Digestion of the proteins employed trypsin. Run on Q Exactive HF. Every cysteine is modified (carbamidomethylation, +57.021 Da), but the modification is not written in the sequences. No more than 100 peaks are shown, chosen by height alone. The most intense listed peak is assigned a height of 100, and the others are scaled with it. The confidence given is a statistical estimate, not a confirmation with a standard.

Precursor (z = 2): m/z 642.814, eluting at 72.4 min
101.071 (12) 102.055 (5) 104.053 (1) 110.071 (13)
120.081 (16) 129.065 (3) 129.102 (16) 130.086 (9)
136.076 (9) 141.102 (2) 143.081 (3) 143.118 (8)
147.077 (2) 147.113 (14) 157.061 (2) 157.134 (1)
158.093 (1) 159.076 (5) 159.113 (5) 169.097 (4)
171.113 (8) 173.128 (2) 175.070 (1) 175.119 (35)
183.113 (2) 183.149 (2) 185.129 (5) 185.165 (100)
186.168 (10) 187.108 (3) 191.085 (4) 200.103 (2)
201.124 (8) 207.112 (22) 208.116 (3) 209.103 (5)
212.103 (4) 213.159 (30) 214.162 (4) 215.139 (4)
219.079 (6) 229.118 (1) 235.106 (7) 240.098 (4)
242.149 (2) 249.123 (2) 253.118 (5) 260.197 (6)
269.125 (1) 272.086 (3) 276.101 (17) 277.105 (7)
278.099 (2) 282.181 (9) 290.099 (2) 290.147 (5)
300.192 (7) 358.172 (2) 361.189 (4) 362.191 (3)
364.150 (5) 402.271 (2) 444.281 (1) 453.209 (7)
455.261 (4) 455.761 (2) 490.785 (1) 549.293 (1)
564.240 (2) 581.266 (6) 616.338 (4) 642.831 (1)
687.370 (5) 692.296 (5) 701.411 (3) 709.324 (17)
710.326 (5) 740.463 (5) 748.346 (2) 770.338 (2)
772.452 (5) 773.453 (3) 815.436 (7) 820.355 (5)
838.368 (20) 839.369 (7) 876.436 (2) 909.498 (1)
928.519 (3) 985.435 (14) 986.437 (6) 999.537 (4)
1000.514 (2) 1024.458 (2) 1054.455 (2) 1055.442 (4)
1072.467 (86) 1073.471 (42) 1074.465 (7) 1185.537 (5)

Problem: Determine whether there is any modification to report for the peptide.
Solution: No.

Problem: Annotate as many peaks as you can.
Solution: y_1 +R (175.119); y_2 +D (290.147); y_3 +Y (453.209); y_4 +Q (581.266); y_5 +Q (709.324); y_6 +E (838.368); y_7 +F (985.435); y_8 +S (1072.467); b_2 +VI (213.159); b_3 +S (300.192); y_1-17 (158.093); y_4-17 (564.240); y_5-17 (692.296); y_6-18 (820.355); y_8-18 (1054.455); y_8-17 (1055.442); b_3-18 (282.181); a_2 (185.165); internal IS-28 (173.128); internal IS-18 (183.113); internal IS (201.124); internal SF-28 (207.112); internal SF (235.106); internal SFE (364.150); Q immonium (101.071); E immonium (102.055); F immonium (120.081); Y immonium (136.076); a_2 isotope (186.168); internal SF-28 isotope (208.116); b_2 isotope (214.162); y_5 isotope (710.326); y_6 isotope (839.369); y_7 isotope (986.437); y_8 isotope (1073.471); y_8 2nd isotope (1074.465)

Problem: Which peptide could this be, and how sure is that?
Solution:
* VISFEQQYDR (0.99)

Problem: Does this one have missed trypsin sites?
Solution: It has none.

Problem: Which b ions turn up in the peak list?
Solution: b2 and b3.

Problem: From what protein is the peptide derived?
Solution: Malic enzyme (LOC100806545, I1KIF0), residues 66 to 75 (other genes whose proteins hold it: 1).

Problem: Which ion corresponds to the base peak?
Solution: m/z: 185.165 | Ion: a_2 | Description: the first 2 residues (VI), charge 1+, minus CO